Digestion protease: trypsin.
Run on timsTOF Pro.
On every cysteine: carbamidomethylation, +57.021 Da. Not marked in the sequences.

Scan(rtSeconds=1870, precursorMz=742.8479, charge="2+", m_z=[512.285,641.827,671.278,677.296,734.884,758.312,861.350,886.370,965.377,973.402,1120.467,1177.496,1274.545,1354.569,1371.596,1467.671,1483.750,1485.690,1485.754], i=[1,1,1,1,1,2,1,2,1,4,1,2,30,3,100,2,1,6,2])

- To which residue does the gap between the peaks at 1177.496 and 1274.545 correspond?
  It works out to 97.049, which fits proline (P) (residue mass 97.053).

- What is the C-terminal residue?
  K, lysine.

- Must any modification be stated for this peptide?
  The answer is no.

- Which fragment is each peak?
  m/z 1371.596: y(12)
m/z 1274.545: y(11)
m/z 973.402: y(8)
m/z 1354.569: y(12)-NH3
m/z 758.312: y(6)
m/z 1177.496: y(10)
m/z 886.370: y(7)
m/z 677.296: y(12)-H2O++
m/z 512.285: b(5)
m/z 1120.467: y(9)
m/z 671.278: y(5)

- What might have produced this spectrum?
  IPPGFSQSCSNYK (99%)

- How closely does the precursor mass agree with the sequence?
  The mass error is +3.2 ppm, as the calculated m/z is 742.8456.

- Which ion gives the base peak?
  m/z 1371.596: y(12), the last 12 residues (PPGFSQSCSNYK), charge 1+.